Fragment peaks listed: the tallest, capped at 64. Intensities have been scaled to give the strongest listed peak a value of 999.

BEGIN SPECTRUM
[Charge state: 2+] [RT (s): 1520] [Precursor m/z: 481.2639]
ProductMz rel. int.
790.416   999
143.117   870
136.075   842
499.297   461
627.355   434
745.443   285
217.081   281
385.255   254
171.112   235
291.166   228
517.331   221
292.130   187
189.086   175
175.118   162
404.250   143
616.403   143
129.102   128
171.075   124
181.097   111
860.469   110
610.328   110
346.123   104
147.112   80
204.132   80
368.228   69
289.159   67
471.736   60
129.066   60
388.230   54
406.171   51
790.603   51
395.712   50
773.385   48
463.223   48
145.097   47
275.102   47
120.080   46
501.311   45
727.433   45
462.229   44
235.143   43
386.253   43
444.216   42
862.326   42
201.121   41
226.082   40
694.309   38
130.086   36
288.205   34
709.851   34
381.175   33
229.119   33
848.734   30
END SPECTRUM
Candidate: TDEVLLSGK (0.99)
Mods: none
Chemical formula: C41H72N10O16
Theoretical neutral mass: 960.5128 Da
Error: +0.5 ppm
Intensity explained: 25%
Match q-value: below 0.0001
Peak identities:
147.112: y1
204.132: y2
291.166: y3
404.250: y4
517.331: y5
616.403: y6
745.443: y7
860.469: y8
217.081: b2
346.123: b3
129.102: y1-H2O
130.086: y1-NH3
727.433: y7-H2O
189.086: a2

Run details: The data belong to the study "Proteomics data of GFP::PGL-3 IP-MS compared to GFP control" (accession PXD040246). The sample is from Caenorhabditis elegans. Protein cleavage by trypsin. Data were collected with HCD fragmentation on Orbitrap Exploris 480.